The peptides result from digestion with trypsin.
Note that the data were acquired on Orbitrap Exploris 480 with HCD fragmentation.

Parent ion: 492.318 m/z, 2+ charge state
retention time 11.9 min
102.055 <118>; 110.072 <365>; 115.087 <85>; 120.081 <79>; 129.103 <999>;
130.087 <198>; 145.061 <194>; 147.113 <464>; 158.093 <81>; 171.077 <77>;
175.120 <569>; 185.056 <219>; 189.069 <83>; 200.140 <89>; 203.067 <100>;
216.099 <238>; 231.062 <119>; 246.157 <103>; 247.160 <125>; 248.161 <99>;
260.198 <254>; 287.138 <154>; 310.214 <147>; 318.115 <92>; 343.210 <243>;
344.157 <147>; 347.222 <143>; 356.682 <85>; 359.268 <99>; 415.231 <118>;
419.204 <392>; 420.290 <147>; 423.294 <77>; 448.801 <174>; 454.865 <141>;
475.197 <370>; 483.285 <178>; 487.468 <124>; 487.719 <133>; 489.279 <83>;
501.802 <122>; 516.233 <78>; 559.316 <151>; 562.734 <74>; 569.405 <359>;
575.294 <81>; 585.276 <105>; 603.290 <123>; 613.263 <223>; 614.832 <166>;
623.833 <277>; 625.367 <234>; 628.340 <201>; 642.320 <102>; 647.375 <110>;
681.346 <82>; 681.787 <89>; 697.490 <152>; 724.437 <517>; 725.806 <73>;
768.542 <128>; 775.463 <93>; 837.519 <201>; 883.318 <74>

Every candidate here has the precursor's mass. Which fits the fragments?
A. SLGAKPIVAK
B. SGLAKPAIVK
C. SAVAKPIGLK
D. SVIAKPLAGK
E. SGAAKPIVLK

Best fit: E
How many b and y ions does each candidate match? 3 for A, 7 for B, 5 for C, 3 for D and 15 for E.

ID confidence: secure, 99%
What each peak is: 129.103 [y1-H2O], 130.087 [y1-NH3], 145.061 [b2], 147.113 [y1], 216.099 [b3], 260.198 [y2], 287.138 [b4], 310.214 [int PIV], 359.268 [y3], 415.231 [b5], 420.290 [y8 2+], 448.801 [y9 2+], 569.405 [y5], 625.367 [b7], 697.490 [y6], 724.437 [b8], 768.542 [y7], 837.519 [b9]